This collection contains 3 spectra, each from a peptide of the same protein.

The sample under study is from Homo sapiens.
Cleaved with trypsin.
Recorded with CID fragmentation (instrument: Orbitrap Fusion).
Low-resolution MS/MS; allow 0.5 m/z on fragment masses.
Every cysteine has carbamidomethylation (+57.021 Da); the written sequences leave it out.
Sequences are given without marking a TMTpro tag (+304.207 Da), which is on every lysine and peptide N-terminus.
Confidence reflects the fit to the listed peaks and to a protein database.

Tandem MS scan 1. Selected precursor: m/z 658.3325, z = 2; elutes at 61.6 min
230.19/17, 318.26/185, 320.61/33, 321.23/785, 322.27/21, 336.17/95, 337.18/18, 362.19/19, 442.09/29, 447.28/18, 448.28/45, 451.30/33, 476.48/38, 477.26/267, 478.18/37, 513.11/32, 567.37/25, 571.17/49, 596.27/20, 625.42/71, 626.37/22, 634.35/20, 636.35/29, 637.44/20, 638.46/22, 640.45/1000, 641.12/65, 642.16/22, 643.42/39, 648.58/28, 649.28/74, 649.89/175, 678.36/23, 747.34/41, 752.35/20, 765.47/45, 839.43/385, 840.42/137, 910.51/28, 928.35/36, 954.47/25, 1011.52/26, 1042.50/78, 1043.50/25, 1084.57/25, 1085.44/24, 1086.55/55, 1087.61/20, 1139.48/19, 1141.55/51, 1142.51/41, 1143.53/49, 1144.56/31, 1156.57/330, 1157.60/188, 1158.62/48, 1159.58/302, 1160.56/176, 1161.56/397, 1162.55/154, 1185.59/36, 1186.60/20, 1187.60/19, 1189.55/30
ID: GDSNSYNVR (99%)
Fragment matches: 477.26 -> b2, 478.18 -> b2 isotope, 638.46 -> y5, 678.36 -> b4, 747.34 -> b5-H2O, 752.35 -> y6, 765.47 -> b5, 839.43 -> y7, 840.42 -> y7 isotope, 910.51 -> b6-H2O, 928.35 -> b6, 954.47 -> y8, 1042.50 -> b7, 1043.50 -> b7 isotope, 1141.55 -> b8, 1142.51 -> b8 isotope

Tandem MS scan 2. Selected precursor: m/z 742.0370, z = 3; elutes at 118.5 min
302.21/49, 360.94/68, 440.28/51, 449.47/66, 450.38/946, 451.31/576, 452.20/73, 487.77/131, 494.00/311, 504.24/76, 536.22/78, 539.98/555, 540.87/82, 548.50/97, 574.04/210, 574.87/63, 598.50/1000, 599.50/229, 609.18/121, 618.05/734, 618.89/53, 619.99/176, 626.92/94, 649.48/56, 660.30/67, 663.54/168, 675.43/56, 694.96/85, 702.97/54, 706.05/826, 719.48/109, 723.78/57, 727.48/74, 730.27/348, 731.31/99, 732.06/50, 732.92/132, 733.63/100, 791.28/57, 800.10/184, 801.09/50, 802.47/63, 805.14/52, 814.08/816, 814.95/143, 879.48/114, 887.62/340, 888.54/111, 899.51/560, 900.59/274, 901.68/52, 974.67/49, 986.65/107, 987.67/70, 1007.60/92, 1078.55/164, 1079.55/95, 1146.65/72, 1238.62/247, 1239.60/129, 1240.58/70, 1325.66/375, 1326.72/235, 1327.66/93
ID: VEDACQACSPGFFK (99%)
Fragment matches: 440.28 -> b5++, 450.38 -> y5++, 494.00 -> y6++, 539.98 -> b7++, 574.04 -> y7++, 598.50 -> y2, 599.50 -> y2 isotope, 609.18 -> y8++, 619.99 -> b8++, 663.54 -> b9++, 702.97 -> b10-H2O++, 719.48 -> b4, 727.48 -> y3-H2O, 802.47 -> y4, 805.14 -> b12-H2O++, 814.08 -> b12++, 879.48 -> b5, 887.62 -> b13++, 899.51 -> y5, 900.59 -> y5 isotope, 986.65 -> y6, 987.67 -> y6 isotope, 1007.60 -> b6, 1078.55 -> b7, 1079.55 -> b7 isotope, 1146.65 -> y7, 1238.62 -> b8, 1239.60 -> b8 isotope, 1325.66 -> b9, 1326.72 -> b9 isotope

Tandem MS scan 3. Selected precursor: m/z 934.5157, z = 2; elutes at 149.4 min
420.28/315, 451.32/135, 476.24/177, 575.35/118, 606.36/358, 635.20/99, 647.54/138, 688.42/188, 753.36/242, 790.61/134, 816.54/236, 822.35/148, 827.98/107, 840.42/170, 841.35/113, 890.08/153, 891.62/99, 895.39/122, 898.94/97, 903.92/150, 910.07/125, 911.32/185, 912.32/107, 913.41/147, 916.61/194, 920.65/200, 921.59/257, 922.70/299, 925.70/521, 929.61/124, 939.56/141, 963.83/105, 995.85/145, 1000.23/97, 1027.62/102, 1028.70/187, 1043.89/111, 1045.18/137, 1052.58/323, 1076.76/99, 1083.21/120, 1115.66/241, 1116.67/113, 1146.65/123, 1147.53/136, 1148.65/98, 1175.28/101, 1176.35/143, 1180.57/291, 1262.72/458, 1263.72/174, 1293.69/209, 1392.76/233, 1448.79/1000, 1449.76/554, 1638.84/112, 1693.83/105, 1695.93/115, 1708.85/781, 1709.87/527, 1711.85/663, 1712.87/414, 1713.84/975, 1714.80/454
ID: DGEFSVLQLVGMLR (99%)
Fragment matches: 420.28 -> b1, 476.24 -> y4, 575.35 -> y5, 606.36 -> b3, 688.42 -> y6, 753.36 -> b4, 816.54 -> y7, 822.35 -> b5-H2O, 840.42 -> b5, 841.35 -> b5 isotope, 925.70 -> prec-H2O++, 929.61 -> y8, 939.56 -> b6, 1028.70 -> y9, 1052.58 -> b7, 1115.66 -> y10, 1116.67 -> y10 isotope, 1180.57 -> b8, 1262.72 -> y11, 1263.72 -> y11 isotope, 1293.69 -> b9, 1392.76 -> b10, 1448.79 -> y13, 1693.83 -> b13

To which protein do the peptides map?
Ephrin type-A receptor 2 (EPHA2, P29317).

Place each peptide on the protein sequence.
VEDACQACSPGFFK (269-282), GDSNSYNVR (477-485), DGEFSVLQLVGMLR (708-721).

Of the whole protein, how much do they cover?
Coverage 4% (37/976 residues).